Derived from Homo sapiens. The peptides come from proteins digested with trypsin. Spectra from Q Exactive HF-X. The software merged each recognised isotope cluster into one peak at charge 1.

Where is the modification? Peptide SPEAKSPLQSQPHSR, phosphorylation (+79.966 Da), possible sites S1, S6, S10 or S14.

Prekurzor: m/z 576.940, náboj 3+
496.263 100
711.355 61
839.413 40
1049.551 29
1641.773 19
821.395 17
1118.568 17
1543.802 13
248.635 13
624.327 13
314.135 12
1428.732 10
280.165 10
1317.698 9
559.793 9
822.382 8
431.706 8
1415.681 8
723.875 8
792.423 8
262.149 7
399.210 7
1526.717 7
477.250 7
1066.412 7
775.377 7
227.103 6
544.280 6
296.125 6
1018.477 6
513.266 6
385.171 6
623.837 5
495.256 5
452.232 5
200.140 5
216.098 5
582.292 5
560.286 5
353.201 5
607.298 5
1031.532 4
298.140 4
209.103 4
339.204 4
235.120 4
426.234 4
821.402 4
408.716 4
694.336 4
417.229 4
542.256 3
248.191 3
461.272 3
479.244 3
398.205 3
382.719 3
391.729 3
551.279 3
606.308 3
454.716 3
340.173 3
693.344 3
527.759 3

When tested against y6 at 711.355, y7 at 839.413 and y9 at 1049.551, the placement at S6 holds and the placement at S10 does not. Evidence: b3 at 314.135, y14^2 at 821.395 and y14 at 1641.773. Fits S6. Does not fit S1. On the basis of y4 at 496.263, y6 at 711.355 and y7 at 839.413, the site that fits is S6, not S14. With the modification at S6, the peptide reads SPEAKS(ph)PLQSQPHSR.

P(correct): 99%
Explained peaks:
m/z 200.14: internal AK
m/z 216.10: internal QS
m/z 227.10: internal PE
m/z 235.12: internal PH
m/z 248.64: y4^2
m/z 262.15: y2
m/z 296.13: b3-H2O
m/z 298.14: internal PEA
m/z 314.14: b3
m/z 339.20: internal PLQ
m/z 340.17: b7-H3PO4^2
m/z 385.17: b4
m/z 399.21: y3
m/z 426.23: internal PEAK
m/z 479.24: y4-NH3
m/z 495.26: b5-H2O
m/z 496.26: y4
m/z 513.27: b5
m/z 544.28: precursor-H3PO4^3
m/z 559.79: y10-H3PO4^2
m/z 582.29: b6-H3PO4
m/z 606.31: y5-H2O
m/z 607.30: y5-NH3
m/z 623.84: y11-H3PO4^2
m/z 624.33: y5
m/z 693.34: y6-H2O
m/z 694.34: y6-NH3
m/z 711.36: y6
m/z 723.88: y13-H3PO4^2
m/z 792.42: b8-H3PO4
m/z 821.40: y14^2
m/z 821.40: y7-H2O
m/z 822.38: y7-NH3
m/z 839.41: y7
m/z 1031.53: y9-H2O
m/z 1049.55: y9
m/z 1118.57: y10-H3PO4
m/z 1317.70: y12-H3PO4
m/z 1415.68: y12
m/z 1526.72: y13-H2O
m/z 1543.80: y14-H3PO4
m/z 1641.77: y14